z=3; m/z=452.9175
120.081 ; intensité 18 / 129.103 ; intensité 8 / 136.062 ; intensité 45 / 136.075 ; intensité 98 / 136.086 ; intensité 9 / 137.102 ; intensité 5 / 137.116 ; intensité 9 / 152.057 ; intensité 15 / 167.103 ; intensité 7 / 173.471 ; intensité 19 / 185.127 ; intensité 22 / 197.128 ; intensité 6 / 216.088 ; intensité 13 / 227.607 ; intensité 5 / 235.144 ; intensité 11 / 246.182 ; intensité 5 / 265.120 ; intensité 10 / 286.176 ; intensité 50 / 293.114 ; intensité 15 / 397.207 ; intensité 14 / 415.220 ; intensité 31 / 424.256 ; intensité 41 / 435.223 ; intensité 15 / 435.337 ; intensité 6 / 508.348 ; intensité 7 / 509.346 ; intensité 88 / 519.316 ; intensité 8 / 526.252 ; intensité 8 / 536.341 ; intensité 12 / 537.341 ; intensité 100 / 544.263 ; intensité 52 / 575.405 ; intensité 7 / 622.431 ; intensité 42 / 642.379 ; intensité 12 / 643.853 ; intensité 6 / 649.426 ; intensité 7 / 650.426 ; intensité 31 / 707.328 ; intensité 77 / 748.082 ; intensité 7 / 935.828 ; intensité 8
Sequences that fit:
1) R[+10.0083]ISGLIYEETR[+10.0083] - 99%
Mods: a heavy SILAC label on R1 and a heavy SILAC label on R11; Chemical formula: C46[13C]12H97N9[15N]8O19; Precursor error: -0.4 ppm; Matched intensity: 72%; Protein: Histone H4 (H4C1, P62805); Location: 46-56; Organism: Homo sapiens; Neutral mass: 1355.731 Da; Order not fixed by the main ion series: R1-G4
Assignments:
120.081 ; intensité 18 unassigned / 129.103 ; intensité 8 unassigned / 136.062 ; intensité 45 unassigned / 136.075 ; intensité 98 imm Y / 136.086 ; intensité 9 unassigned / 137.102 ; intensité 5 unassigned / 137.116 ; intensité 9 unassigned / 152.057 ; intensité 15 unassigned / 167.103 ; intensité 7 unassigned / 173.471 ; intensité 19 unassigned / 185.127 ; intensité 22 y1 / 197.128 ; intensité 6 unassigned / 216.088 ; intensité 13 unassigned / 227.607 ; intensité 5 unassigned / 235.144 ; intensité 11 unassigned / 246.182 ; intensité 5 unassigned / 265.120 ; intensité 10 int. YE-CO / 286.176 ; intensité 50 y2 / 293.114 ; intensité 15 int. YE / 397.207 ; intensité 14 y3-H2O / 415.220 ; intensité 31 y3 / 424.256 ; intensité 41 b4 / 435.223 ; intensité 15 unassigned / 435.337 ; intensité 6 unassigned / 508.348 ; intensité 7 unassigned / 509.346 ; intensité 88 a5 / 519.316 ; intensité 8 unassigned / 526.252 ; intensité 8 y4-H2O / 536.341 ; intensité 12 unassigned / 537.341 ; intensité 100 b5 / 544.263 ; intensité 52 y4 / 575.405 ; intensité 7 unassigned / 622.431 ; intensité 42 a6 / 642.379 ; intensité 12 unassigned / 643.853 ; intensité 6 unassigned / 649.426 ; intensité 7 unassigned / 650.426 ; intensité 31 b6 / 707.328 ; intensité 77 y5 / 748.082 ; intensité 7 unassigned / 935.828 ; intensité 8 unassigned

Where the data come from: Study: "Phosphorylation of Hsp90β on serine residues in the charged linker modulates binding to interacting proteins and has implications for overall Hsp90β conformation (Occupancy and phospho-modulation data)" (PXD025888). Material from Homo sapiens was analysed. What were the spectra measured on? Orbitrap Fusion.